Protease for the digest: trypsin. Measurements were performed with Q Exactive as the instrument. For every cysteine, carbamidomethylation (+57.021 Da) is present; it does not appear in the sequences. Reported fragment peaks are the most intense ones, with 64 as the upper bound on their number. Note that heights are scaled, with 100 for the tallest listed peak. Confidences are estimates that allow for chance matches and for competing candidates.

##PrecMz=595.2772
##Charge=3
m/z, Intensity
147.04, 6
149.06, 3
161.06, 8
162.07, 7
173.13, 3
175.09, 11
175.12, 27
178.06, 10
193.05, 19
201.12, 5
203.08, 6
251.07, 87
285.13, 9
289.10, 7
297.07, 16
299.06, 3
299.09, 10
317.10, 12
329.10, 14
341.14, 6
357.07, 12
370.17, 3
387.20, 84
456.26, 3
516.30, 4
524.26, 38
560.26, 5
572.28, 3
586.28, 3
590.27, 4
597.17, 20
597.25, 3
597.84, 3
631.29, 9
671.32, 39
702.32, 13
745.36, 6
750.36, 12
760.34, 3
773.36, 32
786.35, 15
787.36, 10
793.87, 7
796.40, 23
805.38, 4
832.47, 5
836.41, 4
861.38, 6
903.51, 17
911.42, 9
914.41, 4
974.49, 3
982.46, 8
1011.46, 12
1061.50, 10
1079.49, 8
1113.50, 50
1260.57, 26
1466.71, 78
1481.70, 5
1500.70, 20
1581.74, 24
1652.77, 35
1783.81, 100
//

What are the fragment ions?
y_1 175.12, y_3 387.20, y_4 524.26, y_5 671.32, y_6 786.35, y_7 914.41, y_8 1011.46, y_12 1466.71, y_13 1581.74, y_14 1652.77, b_2 203.08, b_6 702.32, b_7 773.36, b_10 1113.50, b_11 1260.57, y_3-NH3 370.17, a_2 175.09, a_7 745.36, p 1783.81, int FH 285.13, int PQD 341.14, int ADIR 456.26

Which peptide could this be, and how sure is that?
MADIRDAPQDFHPDR - 99%

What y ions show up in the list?
y1, y3, y4, y5, y6, y7, y8, y12, y13 and y14.

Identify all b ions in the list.
b2, b6, b7, b10 and b11.

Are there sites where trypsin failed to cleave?
Missed cleavage count: 1; located after R5.

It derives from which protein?
Filamin-A (FLNA, P21333), residues 660 to 674.